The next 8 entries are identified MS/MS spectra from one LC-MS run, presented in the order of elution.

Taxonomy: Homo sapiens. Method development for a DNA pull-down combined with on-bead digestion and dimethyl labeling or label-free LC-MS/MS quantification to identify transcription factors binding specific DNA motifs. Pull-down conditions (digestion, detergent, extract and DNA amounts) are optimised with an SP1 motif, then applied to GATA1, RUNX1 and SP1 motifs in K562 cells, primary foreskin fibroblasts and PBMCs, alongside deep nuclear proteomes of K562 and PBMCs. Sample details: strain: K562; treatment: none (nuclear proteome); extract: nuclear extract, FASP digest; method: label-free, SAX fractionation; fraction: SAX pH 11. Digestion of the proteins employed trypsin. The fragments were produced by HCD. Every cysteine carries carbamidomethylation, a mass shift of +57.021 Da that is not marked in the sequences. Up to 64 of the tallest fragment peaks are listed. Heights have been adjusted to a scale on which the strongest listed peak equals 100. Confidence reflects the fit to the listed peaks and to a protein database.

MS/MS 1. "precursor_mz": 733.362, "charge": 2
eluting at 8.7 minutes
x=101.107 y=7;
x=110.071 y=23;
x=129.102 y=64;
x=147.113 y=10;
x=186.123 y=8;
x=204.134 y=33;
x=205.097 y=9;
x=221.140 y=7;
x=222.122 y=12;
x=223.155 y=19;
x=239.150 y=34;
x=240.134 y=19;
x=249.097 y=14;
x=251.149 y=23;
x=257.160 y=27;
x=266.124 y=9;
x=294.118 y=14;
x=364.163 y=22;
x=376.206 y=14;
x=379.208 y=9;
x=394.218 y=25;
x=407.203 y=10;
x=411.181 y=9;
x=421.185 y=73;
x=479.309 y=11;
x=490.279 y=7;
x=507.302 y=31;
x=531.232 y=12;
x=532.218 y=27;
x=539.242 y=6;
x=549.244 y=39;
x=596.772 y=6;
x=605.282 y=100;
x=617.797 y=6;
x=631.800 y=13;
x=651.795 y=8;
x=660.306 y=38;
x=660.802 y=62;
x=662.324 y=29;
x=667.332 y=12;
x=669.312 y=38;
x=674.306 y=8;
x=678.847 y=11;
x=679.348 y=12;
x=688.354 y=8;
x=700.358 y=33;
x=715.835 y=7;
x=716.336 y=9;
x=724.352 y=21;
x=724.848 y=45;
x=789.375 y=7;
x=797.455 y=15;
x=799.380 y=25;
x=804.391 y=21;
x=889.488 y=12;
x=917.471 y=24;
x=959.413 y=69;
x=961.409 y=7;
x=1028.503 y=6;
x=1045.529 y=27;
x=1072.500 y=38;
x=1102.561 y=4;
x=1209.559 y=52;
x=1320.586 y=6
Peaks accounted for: y1 +K at 147.11; y2 +G at 204.13; y3 +C at 364.16; y4 +G at 421.19; y5 +Q at 549.24; y6 +I at 662.32; y7 +H at 799.38; y8 +C at 959.41; y9 +I at 1072.50; y10 +H at 1209.56; y10^2 at 605.28; y11^2 +Q at 669.31; b2 +KQ at 257.16; b3 +H at 394.22; b4 +I at 507.30; b5 +C at 667.33; b6 +H at 804.39; b7 +I at 917.47; b8 +Q at 1045.53; b9 +G at 1102.56; b10^2 +C at 631.80; b11^2 +G at 660.31; y1-18 at 129.10; y2-18 at 186.12; y5-17 at 532.22; y10-17^2 at 596.77; y11-17 at 1320.59; y11-17^2 at 660.80; b2-18 at 239.15; b2-17 at 240.13; b3-18 at 376.21; b4-17 at 490.28; b8-17 at 1028.50; b11-17^2 at 651.80; a1 at 101.11; a4 at 479.31; precursor-18^2 at 724.35; precursor-17^2 at 724.85; int HI-28 at 223.16; int HI at 251.15; int QH at 266.12; int QHI at 379.21; int HIC at 411.18; int QHIC at 539.24; imm. H at 110.07
Suggested sequence: KQHICHIQGCGK
Chance of being right: 0.99

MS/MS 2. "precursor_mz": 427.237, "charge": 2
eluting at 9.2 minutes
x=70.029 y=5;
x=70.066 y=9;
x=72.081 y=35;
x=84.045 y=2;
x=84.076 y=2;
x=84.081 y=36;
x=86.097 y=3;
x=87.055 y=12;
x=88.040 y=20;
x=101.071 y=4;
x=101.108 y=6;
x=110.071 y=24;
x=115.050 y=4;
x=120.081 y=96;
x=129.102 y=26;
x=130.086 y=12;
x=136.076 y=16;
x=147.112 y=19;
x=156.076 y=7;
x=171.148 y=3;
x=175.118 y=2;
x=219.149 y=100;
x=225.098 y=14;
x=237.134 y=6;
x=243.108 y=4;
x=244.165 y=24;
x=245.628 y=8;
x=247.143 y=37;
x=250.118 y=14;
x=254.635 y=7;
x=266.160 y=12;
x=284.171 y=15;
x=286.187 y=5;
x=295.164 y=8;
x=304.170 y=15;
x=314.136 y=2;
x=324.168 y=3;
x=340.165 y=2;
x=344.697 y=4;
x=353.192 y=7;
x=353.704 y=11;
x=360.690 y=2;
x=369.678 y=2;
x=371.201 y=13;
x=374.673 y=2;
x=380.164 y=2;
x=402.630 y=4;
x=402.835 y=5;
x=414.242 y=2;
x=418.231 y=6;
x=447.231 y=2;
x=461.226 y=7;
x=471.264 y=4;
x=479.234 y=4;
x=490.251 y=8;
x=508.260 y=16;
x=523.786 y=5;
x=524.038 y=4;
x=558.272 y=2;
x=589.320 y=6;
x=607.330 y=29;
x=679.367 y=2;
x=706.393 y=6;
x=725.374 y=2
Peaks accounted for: y1 +K at 147.11; y2 +H at 284.17; y3 +S at 371.20; y4 +H at 508.26; y4^2 at 254.64; y5 +V at 607.33; y5^2 at 304.17; y6 +V at 706.39; y6^2 at 353.70; b2 +FV at 247.14; y1-18 at 129.10; y1-17 at 130.09; y2-18 at 266.16; y3-18 at 353.19; y4-18 at 490.25; y4-18^2 at 245.63; y5-18 at 589.32; y5-18^2 at 295.16; y6-18^2 at 344.70; a2 at 219.15; precursor-18^2 at 418.23; int HS at 225.10; int VH at 237.13; int VHS at 324.17; int VHSH at 461.23; imm. V at 72.08; imm. K-17 at 84.08; imm. K at 101.11; imm. H at 110.07; imm. F at 120.08
Suggested sequence: FVVHSHK
Chance of being right: 0.99

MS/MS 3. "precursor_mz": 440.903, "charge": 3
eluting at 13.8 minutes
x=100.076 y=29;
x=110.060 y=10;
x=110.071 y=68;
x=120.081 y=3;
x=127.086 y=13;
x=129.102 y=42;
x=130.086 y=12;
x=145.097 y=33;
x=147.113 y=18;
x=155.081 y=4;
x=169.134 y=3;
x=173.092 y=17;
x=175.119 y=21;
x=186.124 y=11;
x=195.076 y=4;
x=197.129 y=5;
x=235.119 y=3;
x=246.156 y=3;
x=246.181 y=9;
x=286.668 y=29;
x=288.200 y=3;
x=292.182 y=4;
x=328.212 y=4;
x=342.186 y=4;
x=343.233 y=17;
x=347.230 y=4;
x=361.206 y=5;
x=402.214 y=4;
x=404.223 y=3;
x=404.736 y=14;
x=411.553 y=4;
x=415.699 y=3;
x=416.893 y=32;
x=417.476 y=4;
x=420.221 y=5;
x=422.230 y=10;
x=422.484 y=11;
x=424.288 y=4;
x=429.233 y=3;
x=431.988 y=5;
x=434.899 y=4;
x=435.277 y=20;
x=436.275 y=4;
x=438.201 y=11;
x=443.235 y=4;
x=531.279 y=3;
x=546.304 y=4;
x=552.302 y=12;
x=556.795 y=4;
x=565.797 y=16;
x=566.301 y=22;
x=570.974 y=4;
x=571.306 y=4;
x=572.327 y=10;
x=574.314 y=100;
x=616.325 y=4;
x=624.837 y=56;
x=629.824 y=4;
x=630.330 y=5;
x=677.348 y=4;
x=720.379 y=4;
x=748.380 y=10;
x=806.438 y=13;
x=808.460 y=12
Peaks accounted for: y1 +R at 175.12; y2 +L at 288.20; y4 +HF at 572.33; y4^2 at 286.67; y6 +PH at 806.44; y9^2 +GQR at 574.31; y10^2 +T at 624.84; y10^3 at 416.89; b2 +AT at 173.09; b7 at 748.38; y9-17^2 at 565.80; y10-17^2 at 616.33; b2-18 at 155.08; a2 at 145.10; precursor-17^3 at 434.90; int PH at 235.12; int GQR at 342.19; int TGQR at 443.24; imm. H at 110.07; imm. F at 120.08; y9-17^2 iso1 at 566.30
Suggested sequence: ATGQRPHHFLR selected as M+1
Chance of being right: 0.90

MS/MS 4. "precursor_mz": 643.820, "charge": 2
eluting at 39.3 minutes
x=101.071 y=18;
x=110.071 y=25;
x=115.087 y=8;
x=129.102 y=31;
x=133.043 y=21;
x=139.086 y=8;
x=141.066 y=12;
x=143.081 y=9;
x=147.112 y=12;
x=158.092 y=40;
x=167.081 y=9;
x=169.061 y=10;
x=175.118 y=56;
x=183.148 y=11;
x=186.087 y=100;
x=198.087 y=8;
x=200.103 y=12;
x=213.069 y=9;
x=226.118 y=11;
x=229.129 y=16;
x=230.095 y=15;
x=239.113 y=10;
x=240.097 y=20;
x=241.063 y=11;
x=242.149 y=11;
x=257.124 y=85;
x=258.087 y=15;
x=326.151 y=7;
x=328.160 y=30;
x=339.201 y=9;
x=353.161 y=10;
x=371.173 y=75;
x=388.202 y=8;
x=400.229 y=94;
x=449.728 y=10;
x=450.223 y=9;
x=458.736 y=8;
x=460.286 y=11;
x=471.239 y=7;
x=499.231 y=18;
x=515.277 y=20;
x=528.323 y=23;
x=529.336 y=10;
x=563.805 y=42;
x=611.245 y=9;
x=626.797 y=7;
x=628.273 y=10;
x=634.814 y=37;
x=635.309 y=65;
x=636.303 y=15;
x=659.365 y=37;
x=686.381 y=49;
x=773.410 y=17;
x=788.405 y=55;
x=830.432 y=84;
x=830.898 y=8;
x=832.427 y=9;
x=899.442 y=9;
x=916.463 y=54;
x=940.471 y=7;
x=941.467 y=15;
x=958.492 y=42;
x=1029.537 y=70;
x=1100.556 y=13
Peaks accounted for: y1 +R at 175.12; y4 +ATL at 460.29; y6 +PE at 686.38; y7 +S at 773.41; y8 +G at 830.43; y9 +Q at 958.49; y10 +A at 1029.54; y11 +A at 1100.56; b2 +NA at 186.09; b3 +A at 257.12; b4 +A at 328.16; y9-17 at 941.47; y9-17^2 at 471.24; b2-17 at 169.06; b3-18 at 239.11; b3-17 at 240.10; a2 at 158.09; a3 at 229.13; precursor-17^2 at 634.81; int AA-28 at 115.09; int AA at 143.08; int AQ at 200.10; imm. Q at 101.07
Suggested sequence: NAAAQGSPEATLR selected as M+1
Chance of being right: 0.90
Apparently also in the isolation window: CPLQEMKPQR (2+), giving b3 at 371.17; y3 at 400.23; b4 at 499.23; y4 at 528.32; b5 at 628.27; y5 at 659.37; y6 at 788.41; y7 at 916.46

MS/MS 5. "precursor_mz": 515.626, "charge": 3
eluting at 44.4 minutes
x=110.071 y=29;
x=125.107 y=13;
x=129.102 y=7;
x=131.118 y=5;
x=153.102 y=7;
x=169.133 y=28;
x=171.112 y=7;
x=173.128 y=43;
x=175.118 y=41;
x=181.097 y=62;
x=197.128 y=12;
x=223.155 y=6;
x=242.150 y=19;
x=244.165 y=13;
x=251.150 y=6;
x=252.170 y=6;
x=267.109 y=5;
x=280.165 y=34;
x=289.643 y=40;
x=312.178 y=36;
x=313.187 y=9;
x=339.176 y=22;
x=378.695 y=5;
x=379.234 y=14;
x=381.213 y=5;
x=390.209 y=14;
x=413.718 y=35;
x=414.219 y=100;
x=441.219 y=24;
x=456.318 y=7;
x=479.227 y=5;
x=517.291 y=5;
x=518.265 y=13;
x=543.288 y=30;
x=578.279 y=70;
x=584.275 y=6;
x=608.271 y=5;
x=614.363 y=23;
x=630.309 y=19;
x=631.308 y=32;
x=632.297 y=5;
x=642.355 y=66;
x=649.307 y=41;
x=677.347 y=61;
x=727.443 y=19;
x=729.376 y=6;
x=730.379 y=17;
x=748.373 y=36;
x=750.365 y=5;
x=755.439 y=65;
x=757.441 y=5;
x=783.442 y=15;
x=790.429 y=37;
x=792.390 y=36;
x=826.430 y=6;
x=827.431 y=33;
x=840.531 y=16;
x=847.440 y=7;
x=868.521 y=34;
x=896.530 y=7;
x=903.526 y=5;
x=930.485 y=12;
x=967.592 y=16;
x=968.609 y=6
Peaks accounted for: y1 +R at 175.12; y2 +H at 312.18; y3 +E at 441.22; y4 +H at 578.28; y4^2 at 289.64; y5 +V at 677.35; y5^2 at 339.18; y6 +I at 790.43; b5 at 543.29; b6 +V at 642.36; b7 +L at 755.44; b8 +I at 868.52; b9 +V at 967.59; a6 at 614.36; a7 at 727.44; a8 at 840.53; int HE at 267.11; imm. H at 110.07
Suggested sequence: RTVEGVLIVHEHR
Chance of being right: 0.99

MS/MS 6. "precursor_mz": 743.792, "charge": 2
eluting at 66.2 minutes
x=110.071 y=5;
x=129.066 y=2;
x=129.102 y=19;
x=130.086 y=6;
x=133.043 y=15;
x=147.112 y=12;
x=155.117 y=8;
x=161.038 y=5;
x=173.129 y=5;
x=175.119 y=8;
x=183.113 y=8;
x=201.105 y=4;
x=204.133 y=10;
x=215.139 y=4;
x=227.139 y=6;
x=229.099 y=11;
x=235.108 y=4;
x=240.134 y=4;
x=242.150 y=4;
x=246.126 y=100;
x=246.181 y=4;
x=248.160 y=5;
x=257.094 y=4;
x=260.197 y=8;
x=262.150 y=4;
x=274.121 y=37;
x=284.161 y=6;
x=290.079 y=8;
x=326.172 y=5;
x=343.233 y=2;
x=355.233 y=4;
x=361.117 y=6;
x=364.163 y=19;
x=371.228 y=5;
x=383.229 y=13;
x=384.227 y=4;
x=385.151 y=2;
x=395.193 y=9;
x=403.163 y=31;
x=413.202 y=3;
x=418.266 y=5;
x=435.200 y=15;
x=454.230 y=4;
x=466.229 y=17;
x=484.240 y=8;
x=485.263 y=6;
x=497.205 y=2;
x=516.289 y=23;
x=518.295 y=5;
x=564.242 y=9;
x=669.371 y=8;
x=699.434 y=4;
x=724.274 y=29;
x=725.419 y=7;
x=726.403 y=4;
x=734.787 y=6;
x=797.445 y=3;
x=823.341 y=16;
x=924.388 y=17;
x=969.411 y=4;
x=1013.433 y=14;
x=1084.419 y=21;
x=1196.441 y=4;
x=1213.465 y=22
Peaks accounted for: y1 +K at 147.11; y2 +G at 204.13; y3 +C at 364.16; y4 +A at 435.20; y5 +E at 564.24; y6 +C at 724.27; y7 +V at 823.34; y8 +T at 924.39; y9 +C at 1084.42; y10 +E at 1213.47; b2 +CL at 274.12; b3 +E at 403.16; y1-18 at 129.10; y1-17 at 130.09; y10-17 at 1196.44; b3-18 at 385.15; a1 at 133.04; a2 at 246.13; precursor-18^2 at 734.79; int EC at 290.08; int CEA at 361.12
Suggested sequence: CLECTVCEACGK
Chance of being right: 0.99

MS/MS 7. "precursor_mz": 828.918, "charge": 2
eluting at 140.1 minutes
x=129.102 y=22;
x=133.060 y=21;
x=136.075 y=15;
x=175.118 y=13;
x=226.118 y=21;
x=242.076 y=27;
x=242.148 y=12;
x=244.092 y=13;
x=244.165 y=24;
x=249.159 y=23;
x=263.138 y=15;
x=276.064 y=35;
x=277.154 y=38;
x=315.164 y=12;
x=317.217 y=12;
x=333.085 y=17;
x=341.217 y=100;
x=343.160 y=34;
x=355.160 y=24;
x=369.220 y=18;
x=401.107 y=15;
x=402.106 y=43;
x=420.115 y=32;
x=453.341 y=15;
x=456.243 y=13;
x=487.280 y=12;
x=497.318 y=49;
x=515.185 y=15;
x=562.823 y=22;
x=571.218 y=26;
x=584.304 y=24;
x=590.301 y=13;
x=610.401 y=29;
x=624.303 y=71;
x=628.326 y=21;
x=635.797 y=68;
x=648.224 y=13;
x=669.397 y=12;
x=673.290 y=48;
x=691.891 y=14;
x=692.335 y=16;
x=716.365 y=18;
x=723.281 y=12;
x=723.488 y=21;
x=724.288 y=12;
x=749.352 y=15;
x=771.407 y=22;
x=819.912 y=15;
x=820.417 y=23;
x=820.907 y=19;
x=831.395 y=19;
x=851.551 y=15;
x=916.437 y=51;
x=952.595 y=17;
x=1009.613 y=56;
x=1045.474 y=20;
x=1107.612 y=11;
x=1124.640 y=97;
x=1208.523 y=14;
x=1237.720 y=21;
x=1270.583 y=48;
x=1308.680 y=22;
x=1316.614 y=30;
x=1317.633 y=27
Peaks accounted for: y2 +PK at 244.17; y3 +P at 341.22; y4 +R at 497.32; y5 +L at 610.40; y6 +I at 723.49; y7 +Q at 851.55; y8 +T at 952.60; y9 +G at 1009.61; y10 +N(+0.98) at 1124.64; y10^2 at 562.82; y11 +L at 1237.72; y14^2 +CGS at 771.41; b2 +DC at 276.06; b3 +G at 333.09; b4 +S at 420.12; b6 +LN(+0.98) at 648.22; b12 at 1316.61; y1-18 at 129.10; y10-17 at 1107.61; b4-18 at 402.11; b5-18 at 515.19; precursor-18^2 at 819.91; int QI at 242.15; precursor-18^2 iso1 at 820.42
Suggested sequence: DCGSLN(+0.98)GTQILRPPK
Chance of being right: 0.99

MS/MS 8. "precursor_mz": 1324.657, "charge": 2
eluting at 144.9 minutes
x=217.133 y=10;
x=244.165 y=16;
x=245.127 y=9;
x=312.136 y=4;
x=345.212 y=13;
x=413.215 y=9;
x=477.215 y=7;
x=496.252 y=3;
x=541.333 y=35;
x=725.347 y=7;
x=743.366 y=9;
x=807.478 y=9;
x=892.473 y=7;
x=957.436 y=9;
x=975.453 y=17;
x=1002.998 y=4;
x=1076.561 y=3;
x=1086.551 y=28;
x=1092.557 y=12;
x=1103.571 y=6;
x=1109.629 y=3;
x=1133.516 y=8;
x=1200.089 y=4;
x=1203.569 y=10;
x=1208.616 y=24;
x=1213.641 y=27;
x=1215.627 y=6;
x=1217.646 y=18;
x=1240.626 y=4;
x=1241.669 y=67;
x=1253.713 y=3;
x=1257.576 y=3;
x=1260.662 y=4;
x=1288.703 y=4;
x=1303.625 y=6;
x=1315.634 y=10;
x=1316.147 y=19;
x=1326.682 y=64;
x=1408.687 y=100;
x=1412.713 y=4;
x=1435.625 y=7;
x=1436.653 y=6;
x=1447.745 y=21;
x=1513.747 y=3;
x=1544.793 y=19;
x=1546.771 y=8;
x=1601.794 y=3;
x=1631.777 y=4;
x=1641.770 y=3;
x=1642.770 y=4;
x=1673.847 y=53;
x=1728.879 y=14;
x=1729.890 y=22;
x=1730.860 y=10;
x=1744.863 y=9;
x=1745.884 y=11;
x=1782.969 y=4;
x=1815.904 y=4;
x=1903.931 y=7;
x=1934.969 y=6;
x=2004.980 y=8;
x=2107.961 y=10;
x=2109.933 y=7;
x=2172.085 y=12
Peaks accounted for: y2 +PK at 244.17; y3 +T at 345.21; y5 +PV at 541.33; y12 at 1213.64; y14 +PH at 1447.75; y16 +PE at 1673.85; y17 +A at 1744.86; y18 +A at 1815.90; y22 at 2172.09; y22^2 at 1086.55; y24^2 +PF at 1208.62; b4 at 477.22; b10 at 975.45; b21 at 2107.96; y24-17^2 at 1200.09; b3-18 at 312.14; b10-18 at 957.44; precursor-18^2 at 1315.63; precursor-17^2 at 1316.15; int PFPA at 413.22
Suggested sequence: MTPFPATSAAPEPHPSTSTAQPVTPK
Chance of being right: 0.90